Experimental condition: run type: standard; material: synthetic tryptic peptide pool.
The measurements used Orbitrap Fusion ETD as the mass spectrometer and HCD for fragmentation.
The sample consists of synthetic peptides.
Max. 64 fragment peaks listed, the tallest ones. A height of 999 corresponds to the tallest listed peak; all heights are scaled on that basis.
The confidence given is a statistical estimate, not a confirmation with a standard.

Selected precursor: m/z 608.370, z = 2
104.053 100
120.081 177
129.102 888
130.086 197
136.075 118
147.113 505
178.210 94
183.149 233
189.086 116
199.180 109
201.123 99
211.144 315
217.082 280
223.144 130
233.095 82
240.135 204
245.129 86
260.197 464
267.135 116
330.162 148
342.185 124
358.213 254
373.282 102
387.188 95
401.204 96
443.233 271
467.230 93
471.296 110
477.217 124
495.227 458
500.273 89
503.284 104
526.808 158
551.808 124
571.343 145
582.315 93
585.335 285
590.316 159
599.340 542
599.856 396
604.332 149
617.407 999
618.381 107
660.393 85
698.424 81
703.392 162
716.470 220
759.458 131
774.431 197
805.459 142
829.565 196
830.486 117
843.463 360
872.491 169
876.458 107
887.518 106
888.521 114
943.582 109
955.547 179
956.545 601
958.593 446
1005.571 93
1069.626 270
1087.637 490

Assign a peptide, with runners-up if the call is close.
KEELVPFLLK - 99%

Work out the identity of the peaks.
y5 at 617.407 | y1-18 at 129.102 | b8 at 956.545 | b5 at 599.340 | y1 at 147.113 | y9 at 1087.637 | y2 at 260.197 | y8 at 958.593 | precursor-17(2+) at 599.856 | b7 at 843.463 | b9 at 1069.626 | int. PFL at 358.213 | y6 at 716.470 | b2-18 at 240.135 | y1-17 at 130.086 | y7 at 829.565 | imm. F at 120.081 | b9-17(2+) at 526.808 | a5 at 571.343 | y8-17(2+) at 471.296 | y3 at 373.282 | b3 at 387.188 | b5-17 at 582.315 | b4 at 500.273 | int. PF at 245.129

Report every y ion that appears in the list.
y1, y2, y3, y5, y6, y7, y8 and y9.